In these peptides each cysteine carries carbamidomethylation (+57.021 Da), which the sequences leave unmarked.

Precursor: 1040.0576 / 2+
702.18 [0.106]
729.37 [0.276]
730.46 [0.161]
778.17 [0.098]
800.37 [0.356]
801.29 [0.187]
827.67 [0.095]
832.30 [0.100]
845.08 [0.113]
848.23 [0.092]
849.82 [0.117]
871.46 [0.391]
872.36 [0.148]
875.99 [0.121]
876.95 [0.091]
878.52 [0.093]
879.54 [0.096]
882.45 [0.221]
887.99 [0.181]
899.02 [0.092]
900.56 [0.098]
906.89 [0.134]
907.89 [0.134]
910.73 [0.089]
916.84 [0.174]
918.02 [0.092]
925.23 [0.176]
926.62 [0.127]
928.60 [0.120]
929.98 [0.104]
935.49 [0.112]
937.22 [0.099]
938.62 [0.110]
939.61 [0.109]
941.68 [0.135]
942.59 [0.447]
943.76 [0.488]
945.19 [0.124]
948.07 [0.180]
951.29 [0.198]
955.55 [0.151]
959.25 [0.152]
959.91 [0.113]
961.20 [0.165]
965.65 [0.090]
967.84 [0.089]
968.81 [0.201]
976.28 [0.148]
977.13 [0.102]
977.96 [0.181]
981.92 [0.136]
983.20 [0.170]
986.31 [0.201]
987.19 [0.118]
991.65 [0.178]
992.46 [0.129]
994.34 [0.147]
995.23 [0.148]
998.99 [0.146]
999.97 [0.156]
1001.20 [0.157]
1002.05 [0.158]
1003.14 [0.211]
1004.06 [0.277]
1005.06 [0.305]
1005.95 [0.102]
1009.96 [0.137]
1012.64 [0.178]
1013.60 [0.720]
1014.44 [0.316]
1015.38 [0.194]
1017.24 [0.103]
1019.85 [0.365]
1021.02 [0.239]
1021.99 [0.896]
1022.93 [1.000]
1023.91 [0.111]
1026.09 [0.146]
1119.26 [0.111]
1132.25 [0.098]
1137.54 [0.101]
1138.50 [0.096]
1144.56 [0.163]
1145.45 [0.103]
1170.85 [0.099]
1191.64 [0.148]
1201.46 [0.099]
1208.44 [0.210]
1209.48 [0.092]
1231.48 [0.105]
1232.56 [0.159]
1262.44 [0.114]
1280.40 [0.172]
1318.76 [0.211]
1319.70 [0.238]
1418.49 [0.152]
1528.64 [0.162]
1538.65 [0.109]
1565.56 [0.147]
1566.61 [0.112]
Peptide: SVVTQFVSSMAAAADVLALAK
Est. probability: 90%
PTMs: none
Elemental formula: C92H155N23O29S
Precursor mass error: -3.6 ppm
Cleavages seen: 8 of 20
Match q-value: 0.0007
Precursor neutral mass: 2078.101 Da
Order taken from the database: S1-V7, D15-K21
Fragment assignments:
729.37 y7
730.46 y7 isotope
800.37 y8
801.29 y8 isotope
848.23 b8
871.46 y9
872.36 y9 isotope
935.49 b9
942.59 y10
1013.60 y11
1014.44 y11 isotope
1137.54 b11
1144.56 y12
1145.45 y12 isotope
1208.44 b12
1209.48 b12 isotope
1231.48 y13
1318.76 y14

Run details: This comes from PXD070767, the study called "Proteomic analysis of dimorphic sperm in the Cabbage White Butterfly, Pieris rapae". Derived from Pieris rapae rapae. Sperm from ejaculatory duct separated by panning in PBS with protease inhibitor, pelleted; tryptic peptides on 50 cm PepMap C18, 240 min gradient, Orbitrap Fusion Lumos DDA positive mode, CID MS2; label-free quantification in Proteome Discoverer 2.4. Sample conditions: health: wild-caught adult male. The protease used was trypsin. Fragmentation by CID; spectra measured on Orbitrap Fusion Lumos. MS2 resolution: low (0.5 m/z tolerance).